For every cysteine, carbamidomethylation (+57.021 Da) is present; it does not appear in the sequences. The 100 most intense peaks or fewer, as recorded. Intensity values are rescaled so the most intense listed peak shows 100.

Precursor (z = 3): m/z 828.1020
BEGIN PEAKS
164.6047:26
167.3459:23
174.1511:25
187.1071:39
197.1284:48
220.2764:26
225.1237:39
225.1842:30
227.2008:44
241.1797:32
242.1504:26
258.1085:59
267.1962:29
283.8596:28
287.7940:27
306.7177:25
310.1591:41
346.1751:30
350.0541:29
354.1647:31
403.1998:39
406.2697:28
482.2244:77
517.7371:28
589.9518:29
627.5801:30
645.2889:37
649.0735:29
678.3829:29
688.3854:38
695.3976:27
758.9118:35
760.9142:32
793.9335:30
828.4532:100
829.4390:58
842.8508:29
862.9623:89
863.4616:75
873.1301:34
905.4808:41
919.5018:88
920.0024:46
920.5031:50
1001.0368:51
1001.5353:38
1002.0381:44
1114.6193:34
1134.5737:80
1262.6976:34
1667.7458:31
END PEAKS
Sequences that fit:
* (pyro)-QLEQYIYSVIKSYVHLESTAK (high)
Matched intensity: 40%; Cleavages seen: 7 of 20; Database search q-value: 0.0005; Protein: MTOR-associated protein MEAK7 (Dmel\CG5149, Q9VM22); Protein positions: 115-135; Residues the ladder does not order: Q1-L2, Y7-V9, I10-K11, S12-K21
Fragment assignments:
862.96 → y15²⁺
919.50 → y16²⁺
1134.57 → y10
482.22 → b4
863.46 → y15²⁺ isotope
1001.04 → y17²⁺
920.50 → y16²⁺ 2nd isotope
197.13 → a2
920.00 → y16²⁺ isotope
1002.04 → y17²⁺ 2nd isotope
225.12 → b2
688.39 → y12²⁺
1001.54 → y17²⁺ isotope
645.29 → b5
354.16 → b3

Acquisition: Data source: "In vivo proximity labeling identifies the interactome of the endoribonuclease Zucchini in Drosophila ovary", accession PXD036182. Organism of origin: Drosophila melanogaster. Conditions of this sample: material: ovary; extract: streptavidin-enriched biotinylated peptides. Digestion: trypsin. Note that the data were acquired on Orbitrap Eclipse with HCD fragmentation.